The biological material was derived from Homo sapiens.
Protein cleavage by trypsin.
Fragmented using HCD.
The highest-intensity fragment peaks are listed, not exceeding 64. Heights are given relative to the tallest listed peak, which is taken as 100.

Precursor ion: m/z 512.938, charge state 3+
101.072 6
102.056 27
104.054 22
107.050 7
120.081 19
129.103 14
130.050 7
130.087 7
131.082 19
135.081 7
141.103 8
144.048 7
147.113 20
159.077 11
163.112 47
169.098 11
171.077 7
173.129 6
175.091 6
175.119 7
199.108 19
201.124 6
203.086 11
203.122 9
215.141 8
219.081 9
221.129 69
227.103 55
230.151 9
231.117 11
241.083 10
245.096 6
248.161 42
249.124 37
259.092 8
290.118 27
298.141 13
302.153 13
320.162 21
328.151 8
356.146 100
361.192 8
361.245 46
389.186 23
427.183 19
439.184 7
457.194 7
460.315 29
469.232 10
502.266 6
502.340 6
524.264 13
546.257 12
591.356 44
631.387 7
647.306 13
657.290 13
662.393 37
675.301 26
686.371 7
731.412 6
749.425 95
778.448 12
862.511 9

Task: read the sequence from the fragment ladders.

The neutral mass calculated from the precursor m/z 512.938 and charge 3+ is 1535.792 Da.

y ions read from the C-terminal end; the starting point is water plus a proton (19.018):
y1 147.113: +128.095 = K
y2 248.161: +101.048 = T
y3 361.245: +113.084 = L/I
y4 460.315: +99.070 = V
y5 591.356: +131.041 = M
y6 662.393: +71.037 = A
y7 749.425: +87.032 = S
y8 862.511: +113.086 = L/I
What is left from the last y ion to MH+: 674.29 = an open gap

Reading the b ions from the N-terminus, with a proton (1.007) as the start:
b2 249.124: +248.117 = perhaps F + T (order unknown)
b3 320.162: +71.038 = A
b5 546.257: +226.095 = perhaps E + P (order unknown)
b6 675.301: +129.044 = E

Result: {248.117}A{226.095}ELSAMVLTK, incomplete where a mass is shown. Mass does not tell L from I, so L stands for either.

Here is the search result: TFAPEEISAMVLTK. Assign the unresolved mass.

- TF: calculated 248.116, observed 248.117
- PE: calculated 226.095, observed 226.095
The peptide's calculated mass is 1535.791 Da.

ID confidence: confident
Assignments:
* 102.056 = imm. E
* 104.054 = imm. M
* 120.081 = imm. F
* 129.103 = y1-H2O
* 130.087 = y1-NH3
* 131.082 = int. SA-CO
* 141.103 = int. AP-CO
* 147.113 = y1
* 159.077 = int. SA
* 169.098 = int. AP
* 173.129 = int. IS-CO
* 175.091 = int. AM-CO
* 199.108 = int. PE-CO
* 201.124 = int. IS
* 203.086 = int. AM
* 203.122 = int. MV-CO
* 215.141 = int. LT
* 221.129 = a2
* 227.103 = int. PE
* 230.151 = y2-H2O
* 231.117 = int. MV
* 241.083 = int. EE-H2O
* 248.161 = y2
* 249.124 = b2
* 259.092 = int. EE
* 290.118 = int. SAM
* 298.141 = int. APE
* 302.153 = b3-H2O
* 320.162 = b3
* 356.146 = int. PEE
* 361.245 = y3
* 389.186 = int. SAMV
* 427.183 = int. APEE
* 460.315 = y4
* 469.232 = int. PEEI
* 546.257 = b5
* 591.356 = y5
* 647.306 = a6
* 657.290 = b6-H2O
* 662.393 = y6
* 675.301 = b6
* 731.412 = y7-H2O
* 749.425 = y7
* 862.511 = y8